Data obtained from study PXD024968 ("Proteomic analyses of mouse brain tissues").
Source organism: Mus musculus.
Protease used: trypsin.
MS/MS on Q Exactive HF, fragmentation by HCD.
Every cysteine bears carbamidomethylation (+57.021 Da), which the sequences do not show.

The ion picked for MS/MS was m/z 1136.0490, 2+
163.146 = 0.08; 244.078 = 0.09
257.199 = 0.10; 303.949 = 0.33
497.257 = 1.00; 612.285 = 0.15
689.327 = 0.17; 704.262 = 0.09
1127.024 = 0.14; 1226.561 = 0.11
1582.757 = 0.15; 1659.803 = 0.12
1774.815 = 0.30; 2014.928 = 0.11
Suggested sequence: KKMEGDLNEMEIQLS[Formyl]HANR
Match confidence: 0.35
Matched peaks:
163.146 = 0.08 [none]; 244.078 = 0.09 [none]
257.199 = 0.10 [b2]; 303.949 = 0.33 [none]
497.257 = 1.00 [y4]; 612.285 = 0.15 [y5]
689.327 = 0.17 [b6]; 704.262 = 0.09 [none]
1127.024 = 0.14 [p-H2O++]; 1226.561 = 0.11 [none]
1582.757 = 0.15 [y13]; 1659.803 = 0.12 [b14]
1774.815 = 0.30 [b15]; 2014.928 = 0.11 [none]